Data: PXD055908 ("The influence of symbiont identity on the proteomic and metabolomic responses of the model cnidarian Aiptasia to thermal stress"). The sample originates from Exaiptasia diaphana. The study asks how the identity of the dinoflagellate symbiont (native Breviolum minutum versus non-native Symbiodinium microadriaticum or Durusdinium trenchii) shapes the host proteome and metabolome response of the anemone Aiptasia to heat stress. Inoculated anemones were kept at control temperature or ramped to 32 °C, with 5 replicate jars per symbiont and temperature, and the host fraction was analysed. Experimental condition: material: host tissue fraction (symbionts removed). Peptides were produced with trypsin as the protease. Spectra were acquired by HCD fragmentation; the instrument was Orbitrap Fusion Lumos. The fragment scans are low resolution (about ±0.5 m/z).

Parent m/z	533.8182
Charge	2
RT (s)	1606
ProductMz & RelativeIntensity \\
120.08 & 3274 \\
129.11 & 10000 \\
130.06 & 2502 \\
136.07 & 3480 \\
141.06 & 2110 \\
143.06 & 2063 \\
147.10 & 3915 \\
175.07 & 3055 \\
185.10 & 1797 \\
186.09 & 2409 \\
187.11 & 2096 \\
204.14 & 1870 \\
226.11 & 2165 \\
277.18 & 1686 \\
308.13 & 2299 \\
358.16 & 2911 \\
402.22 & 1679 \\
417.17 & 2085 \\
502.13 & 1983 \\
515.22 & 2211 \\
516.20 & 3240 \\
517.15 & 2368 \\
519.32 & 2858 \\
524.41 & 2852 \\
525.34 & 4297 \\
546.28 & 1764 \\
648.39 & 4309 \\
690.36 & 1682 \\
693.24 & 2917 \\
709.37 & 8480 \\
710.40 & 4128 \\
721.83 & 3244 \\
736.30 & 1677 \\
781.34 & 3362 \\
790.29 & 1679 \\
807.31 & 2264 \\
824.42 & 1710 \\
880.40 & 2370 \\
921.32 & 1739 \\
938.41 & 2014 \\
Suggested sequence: KNDPPIALAK
Reliability: very high
Not ruled out: none found
Mods: none
Chemical formula: C48H83N13O14
Share of listed intensity explained: 36%
Bond coverage: 7 of 9
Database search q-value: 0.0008
Source protein: Protein disulfide-isomerase (A0A913XLJ2)
Protein positions: 228-237
Stretches of unproven order: L8-A9
Fragment assignments: 147.10 is y1 +K; 402.22 is y4 +ALA; 515.22 is y5 +I; 709.37 is y7 +PP; 824.42 is y8 +D; 938.41 is y9 +N; 358.16 is b3 +KND; 736.30 is b7; 129.11 is y1-H2O; 226.11 is b2-NH3; 710.40 is y7 isotope